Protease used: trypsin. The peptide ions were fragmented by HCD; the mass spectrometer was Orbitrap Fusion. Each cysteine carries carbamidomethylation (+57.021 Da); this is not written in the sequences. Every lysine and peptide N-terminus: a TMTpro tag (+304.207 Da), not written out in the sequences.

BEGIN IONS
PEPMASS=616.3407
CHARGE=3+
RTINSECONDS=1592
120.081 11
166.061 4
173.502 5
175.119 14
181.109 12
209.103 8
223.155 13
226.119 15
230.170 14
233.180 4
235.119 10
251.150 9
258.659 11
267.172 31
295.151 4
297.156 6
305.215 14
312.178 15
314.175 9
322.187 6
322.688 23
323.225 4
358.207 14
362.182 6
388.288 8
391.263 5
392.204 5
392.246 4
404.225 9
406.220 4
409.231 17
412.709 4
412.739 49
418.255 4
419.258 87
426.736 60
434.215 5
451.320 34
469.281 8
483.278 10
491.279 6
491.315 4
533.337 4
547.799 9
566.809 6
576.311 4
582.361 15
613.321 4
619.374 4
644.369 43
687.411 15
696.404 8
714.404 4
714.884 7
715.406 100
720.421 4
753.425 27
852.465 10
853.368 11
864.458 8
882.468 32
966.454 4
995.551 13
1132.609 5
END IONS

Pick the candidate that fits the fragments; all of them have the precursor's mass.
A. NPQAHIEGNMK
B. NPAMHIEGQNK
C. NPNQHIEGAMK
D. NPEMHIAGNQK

Result: A, NPQAHIEGNMK.

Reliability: confident, 99%
Explained peaks: 181.109 int(AH-28), 209.103 int(AH), 223.155 int(HI-28), 226.119 int(PQ), 251.150 int(HI), 297.156 int(PQA), 305.215 intact tag, 322.187 int(AHI), 391.263 a1, 419.258 b1, 426.736 b5(2+), 434.215 int(PQAH), 451.320 y1, 483.278 b6(2+), 547.799 b7(2+), 566.809 y7(2+), 576.311 b8(2+), 582.361 y2, 644.369 b3, 687.411 a4, 696.404 y3, 714.884 y10(2+), 715.406 b4, 753.425 y4, 852.465 b5, 864.458 y5-18, 882.468 y5, 995.551 y6, 1132.609 y7